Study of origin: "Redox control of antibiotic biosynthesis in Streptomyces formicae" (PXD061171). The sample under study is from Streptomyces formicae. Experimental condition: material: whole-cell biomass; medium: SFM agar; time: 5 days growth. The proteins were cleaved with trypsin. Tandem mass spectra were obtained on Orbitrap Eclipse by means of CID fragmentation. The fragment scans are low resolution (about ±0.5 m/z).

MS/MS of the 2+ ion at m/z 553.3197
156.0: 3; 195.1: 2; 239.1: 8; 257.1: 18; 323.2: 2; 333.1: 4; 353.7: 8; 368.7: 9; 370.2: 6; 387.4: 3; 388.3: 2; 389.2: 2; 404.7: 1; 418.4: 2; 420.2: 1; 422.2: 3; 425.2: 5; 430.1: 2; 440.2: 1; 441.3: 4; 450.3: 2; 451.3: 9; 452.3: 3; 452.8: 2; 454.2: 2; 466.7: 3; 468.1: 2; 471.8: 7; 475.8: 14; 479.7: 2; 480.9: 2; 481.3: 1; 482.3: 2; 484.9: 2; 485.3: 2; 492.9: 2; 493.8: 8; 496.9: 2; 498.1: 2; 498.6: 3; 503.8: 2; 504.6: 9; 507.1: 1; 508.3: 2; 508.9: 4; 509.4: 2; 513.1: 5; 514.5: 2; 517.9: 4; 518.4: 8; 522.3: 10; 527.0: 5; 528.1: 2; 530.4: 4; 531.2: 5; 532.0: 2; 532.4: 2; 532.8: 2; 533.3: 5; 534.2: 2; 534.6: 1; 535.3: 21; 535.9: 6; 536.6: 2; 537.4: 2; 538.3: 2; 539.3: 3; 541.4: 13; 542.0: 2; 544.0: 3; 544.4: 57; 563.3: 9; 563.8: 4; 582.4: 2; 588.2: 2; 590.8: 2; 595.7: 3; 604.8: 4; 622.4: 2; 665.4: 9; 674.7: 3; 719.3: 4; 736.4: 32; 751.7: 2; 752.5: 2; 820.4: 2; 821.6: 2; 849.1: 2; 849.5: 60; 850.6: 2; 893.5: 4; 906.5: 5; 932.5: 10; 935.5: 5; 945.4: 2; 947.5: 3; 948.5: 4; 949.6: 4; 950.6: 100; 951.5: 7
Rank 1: (tmtpro)-NVFALTH
Est. probability: 0.98
PTMs: a TMTpro tag on the N-terminus
Molecular formula: C45[13C]7H81N11[15N]2O13
Intensity explained: 52%
Backbone bonds with an ion: 5 of 6
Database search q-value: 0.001
Protein: Circadian input-output histidine kinase CikA (KY5_2675, A0A291Q895)
Protein positions: 1283-1289
Protein's organism: Streptomyces formicae
Precursor neutral mass: 1104.625 Da
Peak labels: 156.0: y1, 239.1: y2-H2O, 257.1: y2, 370.2: y3, 441.3: y4, 518.4: b2, 544.4: p-H2O++, 665.4: b3, 719.3: b4-NH3, 736.4: b4, 849.5: b5, 850.6: b5 isotope, 932.5: b6-H2O, 950.6: b6, 951.5: b6 isotope